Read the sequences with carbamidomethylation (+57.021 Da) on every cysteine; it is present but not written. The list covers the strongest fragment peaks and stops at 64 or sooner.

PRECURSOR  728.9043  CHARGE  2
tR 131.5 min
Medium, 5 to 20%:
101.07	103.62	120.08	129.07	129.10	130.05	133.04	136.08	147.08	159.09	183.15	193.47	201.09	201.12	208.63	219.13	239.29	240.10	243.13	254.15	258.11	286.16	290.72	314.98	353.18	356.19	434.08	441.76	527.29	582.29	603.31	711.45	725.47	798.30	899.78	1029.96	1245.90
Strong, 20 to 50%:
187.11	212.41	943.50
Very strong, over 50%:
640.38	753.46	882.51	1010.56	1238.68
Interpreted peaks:
- y2, 219.13
- b4, 527.29
- b5, 640.38
- b6, 753.46
- b7, 882.51
- b7 2+, 441.76
- b8, 1010.56
- b10, 1238.68
- y2-H2O, 201.12
- a6, 725.47
- int(QE-H2O), 240.10
- int(EI), 243.13
- int(QE), 258.11
- Imm-Q, 101.07
Shortlist:
1. RIQEIIEQLDVT: 99%
Formula: C63H109N17O22
Calculated monoisotopic mass: 1455.7933 Da
Termini: one end was not made by the enzyme

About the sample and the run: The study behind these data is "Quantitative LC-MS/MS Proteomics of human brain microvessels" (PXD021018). The sample was sourced from Homo sapiens. Label-free quantitative proteomics of microvessels isolated from human brain samples to measure drug-metabolizing enzymes, transporters and other proteins for use in physiologically based pharmacokinetic models. The samples are individual donor brains. The sample: material: brain microvessels; extract: tryptic peptides (FASP). Proteolysis: trypsin. Note that the data were acquired on Q Exactive HF with HCD fragmentation.